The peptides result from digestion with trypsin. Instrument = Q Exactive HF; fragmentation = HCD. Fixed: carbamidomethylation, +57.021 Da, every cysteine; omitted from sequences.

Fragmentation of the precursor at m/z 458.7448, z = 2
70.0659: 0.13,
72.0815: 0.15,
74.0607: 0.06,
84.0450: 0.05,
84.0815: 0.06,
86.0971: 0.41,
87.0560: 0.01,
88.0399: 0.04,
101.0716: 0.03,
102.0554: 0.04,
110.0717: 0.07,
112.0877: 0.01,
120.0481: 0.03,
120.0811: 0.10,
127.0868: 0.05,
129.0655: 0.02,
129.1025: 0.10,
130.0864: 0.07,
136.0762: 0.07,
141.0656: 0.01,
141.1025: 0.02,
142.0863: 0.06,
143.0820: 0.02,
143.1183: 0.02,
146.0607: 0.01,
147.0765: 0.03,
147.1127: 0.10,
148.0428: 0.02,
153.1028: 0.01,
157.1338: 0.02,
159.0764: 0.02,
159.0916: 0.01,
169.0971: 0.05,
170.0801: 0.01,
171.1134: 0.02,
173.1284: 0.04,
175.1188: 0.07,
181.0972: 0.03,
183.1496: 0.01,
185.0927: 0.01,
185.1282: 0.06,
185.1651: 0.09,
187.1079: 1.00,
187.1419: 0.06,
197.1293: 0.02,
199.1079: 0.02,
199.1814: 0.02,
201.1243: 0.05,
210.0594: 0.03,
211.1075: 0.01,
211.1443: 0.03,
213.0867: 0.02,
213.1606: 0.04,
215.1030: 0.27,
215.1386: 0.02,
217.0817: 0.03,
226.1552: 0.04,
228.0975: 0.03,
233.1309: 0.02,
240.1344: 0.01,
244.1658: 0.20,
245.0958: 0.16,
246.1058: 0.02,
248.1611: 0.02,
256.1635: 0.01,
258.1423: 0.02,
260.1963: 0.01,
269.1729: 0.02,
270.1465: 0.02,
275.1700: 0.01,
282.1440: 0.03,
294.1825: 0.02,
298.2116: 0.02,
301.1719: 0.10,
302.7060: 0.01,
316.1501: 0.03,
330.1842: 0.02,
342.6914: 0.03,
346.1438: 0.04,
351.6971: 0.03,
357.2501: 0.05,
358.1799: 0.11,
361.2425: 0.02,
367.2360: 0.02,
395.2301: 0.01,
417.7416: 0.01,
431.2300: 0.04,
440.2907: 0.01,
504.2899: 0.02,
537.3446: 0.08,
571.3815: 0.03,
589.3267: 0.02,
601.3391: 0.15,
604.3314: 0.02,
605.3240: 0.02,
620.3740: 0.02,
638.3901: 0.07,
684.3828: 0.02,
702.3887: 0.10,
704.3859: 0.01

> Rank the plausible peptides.
* DVTPM[Oxidation]IPK: 95%

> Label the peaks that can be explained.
[(147.1127, "y1"), (244.1658, "y2"), (357.2501, "y3"), (504.2899, "y4"), (601.3391, "y5"), (301.1719, "y5 2+"), (702.3887, "y6"), (351.6971, "y6 2+"), (215.1030, "b2"), (316.1501, "b3"), (129.1025, "y1-H2O"), (130.0864, "y1-NH3"), (226.1552, "y2-H2O"), (440.2907, "y4-CH4SO"), (269.1729, "y5-CH4SO 2+"), (638.3901, "y6-CH4SO"), (684.3828, "y6-H2O"), (342.6914, "y6-H2O 2+"), (88.0399, "a1"), (187.1079, "a2"), (171.1134, "int. TP-CO"), (173.1284, "int. VT-CO"), (181.0972, "int. TP-H2O"), (183.1496, "int. IP-CO"), (199.1079, "int. TP"), (201.1243, "int. VT"), (211.1443, "int. IP"), (245.0958, "int. PM[Oxidation]"), (346.1438, "int. TPM[Oxidation]"), (358.1799, "int. PM[Oxidation]I"), (70.0659, "imm P"), (72.0815, "imm V"), (74.0607, "imm T"), (84.0815, "imm K-NH3"), (86.0971, "imm L/I")]

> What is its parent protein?
MICOS complex subunit MIC60-1 (immt-1, Q22505, Caenorhabditis elegans), residues 143 to 150.

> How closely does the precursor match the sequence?
The mass error is +1.6 ppm, as the calculated m/z is 458.7441.

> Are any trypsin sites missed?
Missed cleavages: none.